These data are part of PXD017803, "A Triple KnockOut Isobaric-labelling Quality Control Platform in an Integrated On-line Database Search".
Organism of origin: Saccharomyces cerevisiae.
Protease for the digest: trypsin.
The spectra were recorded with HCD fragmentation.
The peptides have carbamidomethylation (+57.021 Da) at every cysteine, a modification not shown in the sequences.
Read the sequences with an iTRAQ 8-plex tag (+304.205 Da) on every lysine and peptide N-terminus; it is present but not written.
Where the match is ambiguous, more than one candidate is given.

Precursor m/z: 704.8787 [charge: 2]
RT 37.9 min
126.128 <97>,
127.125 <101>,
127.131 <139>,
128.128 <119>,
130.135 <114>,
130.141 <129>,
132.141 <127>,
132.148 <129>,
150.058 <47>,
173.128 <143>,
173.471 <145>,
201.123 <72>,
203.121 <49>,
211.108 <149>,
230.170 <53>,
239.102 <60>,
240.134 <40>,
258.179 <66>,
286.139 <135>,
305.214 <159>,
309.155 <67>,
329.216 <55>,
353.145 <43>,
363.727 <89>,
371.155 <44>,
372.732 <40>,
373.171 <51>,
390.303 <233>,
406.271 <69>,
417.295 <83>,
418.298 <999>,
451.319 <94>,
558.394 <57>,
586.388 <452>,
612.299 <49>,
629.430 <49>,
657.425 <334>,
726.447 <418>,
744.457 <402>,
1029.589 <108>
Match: LPAASLGDMVM - 99%
Theoretical neutral mass: 1407.7409 Da; Organism: Saccharomyces cerevisiae
Peak assignments: 150.058 -> y1 | 418.298 -> b1 | 586.388 -> b3 | 657.425 -> b4 | 744.457 -> b5 | 1029.589 -> b8 | 726.447 -> b5-H2O | 390.303 -> a1 | 558.394 -> a3 | 629.430 -> a4 | 173.128 -> internal-SL-CO | 201.123 -> internal-SL | 240.134 -> internal-PAA | 286.139 -> internal-LGD | 373.171 -> internal-SLGD | 305.214 -> intact tag